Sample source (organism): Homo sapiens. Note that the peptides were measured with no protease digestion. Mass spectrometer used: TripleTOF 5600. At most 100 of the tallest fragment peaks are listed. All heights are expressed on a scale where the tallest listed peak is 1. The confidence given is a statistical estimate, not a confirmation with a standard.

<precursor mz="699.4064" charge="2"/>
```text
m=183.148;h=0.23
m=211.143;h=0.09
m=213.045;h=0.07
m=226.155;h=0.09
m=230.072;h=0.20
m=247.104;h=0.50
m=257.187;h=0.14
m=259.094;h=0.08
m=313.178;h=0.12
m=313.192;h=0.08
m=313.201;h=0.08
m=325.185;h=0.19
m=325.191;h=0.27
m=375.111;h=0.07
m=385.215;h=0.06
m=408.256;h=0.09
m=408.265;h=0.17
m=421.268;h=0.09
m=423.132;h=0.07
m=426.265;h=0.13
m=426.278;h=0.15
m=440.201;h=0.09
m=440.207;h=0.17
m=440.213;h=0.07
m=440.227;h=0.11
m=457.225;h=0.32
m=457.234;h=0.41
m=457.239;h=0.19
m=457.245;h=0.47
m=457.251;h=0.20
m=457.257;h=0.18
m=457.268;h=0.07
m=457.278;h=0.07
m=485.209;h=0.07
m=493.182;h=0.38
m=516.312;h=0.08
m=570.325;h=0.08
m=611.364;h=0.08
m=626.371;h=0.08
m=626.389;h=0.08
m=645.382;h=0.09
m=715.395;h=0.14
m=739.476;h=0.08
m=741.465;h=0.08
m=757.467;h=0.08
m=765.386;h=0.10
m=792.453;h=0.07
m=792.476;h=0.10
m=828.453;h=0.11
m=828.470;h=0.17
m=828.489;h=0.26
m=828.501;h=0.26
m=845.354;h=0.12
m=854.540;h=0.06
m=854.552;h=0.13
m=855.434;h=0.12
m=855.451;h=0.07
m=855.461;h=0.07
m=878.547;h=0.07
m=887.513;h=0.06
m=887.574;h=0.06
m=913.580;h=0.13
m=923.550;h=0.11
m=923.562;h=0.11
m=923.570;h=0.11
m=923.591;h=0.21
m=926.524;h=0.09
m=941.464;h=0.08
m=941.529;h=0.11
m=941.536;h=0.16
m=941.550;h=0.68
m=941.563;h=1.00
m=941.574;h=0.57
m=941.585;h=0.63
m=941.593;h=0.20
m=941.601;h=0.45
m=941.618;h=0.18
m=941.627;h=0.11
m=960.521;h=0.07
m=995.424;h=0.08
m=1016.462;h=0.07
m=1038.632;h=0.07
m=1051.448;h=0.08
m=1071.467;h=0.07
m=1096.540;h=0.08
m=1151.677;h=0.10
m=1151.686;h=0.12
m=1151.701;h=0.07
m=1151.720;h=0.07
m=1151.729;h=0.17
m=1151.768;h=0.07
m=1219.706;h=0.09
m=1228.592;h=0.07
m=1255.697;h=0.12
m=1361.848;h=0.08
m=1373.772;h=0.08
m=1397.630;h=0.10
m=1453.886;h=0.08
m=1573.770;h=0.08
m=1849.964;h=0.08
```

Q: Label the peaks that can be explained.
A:
y_2 247.104
y_4 457.239
y_5 570.325
b_3 313.192
b_4 426.265
b_7 715.395
b_8 828.489
b_9 941.563
b_10 1038.632
b_11 1151.701
y_2-NH3 230.072
y_4-NH3 440.213
b_4-H2O 408.265
b_9-H2O 923.562
a_9 913.580
int. PIN 325.185

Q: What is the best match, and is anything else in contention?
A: SPKITTSLLPINN
Confidence: confident

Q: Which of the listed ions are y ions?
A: y2, y4 and y5.

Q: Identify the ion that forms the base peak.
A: For m/z 941.563, the assignment is b_9: the first 9 residues (SPKITTSLL), charge 1+.

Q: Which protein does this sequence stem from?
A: Sorting nexin-1 (SNX1, Q13596), residues 58 to 70.